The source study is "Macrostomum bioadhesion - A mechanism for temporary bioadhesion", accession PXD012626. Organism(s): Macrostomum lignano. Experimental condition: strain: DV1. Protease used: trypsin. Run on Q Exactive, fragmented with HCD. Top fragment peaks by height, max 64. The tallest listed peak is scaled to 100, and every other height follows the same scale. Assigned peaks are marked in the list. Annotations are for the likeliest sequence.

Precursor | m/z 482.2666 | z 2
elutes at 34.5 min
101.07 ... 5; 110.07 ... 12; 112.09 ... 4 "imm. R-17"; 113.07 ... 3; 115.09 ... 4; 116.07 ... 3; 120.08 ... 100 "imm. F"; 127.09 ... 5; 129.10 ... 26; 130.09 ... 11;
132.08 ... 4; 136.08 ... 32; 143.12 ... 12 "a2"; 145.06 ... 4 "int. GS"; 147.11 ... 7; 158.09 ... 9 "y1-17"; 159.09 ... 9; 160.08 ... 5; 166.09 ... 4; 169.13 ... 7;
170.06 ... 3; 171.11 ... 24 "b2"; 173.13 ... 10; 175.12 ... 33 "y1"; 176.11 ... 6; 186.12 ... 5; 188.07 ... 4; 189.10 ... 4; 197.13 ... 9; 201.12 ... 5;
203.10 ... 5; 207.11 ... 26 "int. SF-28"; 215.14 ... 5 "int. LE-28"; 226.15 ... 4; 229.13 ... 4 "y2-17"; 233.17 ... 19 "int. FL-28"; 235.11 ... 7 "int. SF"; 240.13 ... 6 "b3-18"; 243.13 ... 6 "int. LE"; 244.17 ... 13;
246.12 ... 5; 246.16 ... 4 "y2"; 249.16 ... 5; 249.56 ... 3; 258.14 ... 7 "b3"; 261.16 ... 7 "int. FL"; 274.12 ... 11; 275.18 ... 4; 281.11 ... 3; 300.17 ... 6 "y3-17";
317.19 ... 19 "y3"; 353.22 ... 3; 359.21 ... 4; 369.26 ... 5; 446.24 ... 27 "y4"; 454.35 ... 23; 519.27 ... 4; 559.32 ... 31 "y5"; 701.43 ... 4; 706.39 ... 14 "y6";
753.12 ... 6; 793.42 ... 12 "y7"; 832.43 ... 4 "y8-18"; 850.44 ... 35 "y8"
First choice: IGSFLEAAR
Estimated probability: 99%
Runners-up: none
Mods: none | Error: +0.1 ppm | Bonds covered: 8 of 8 | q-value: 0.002 | Termini: one end was not made by the enzyme | Order not fixed by the main ion series: none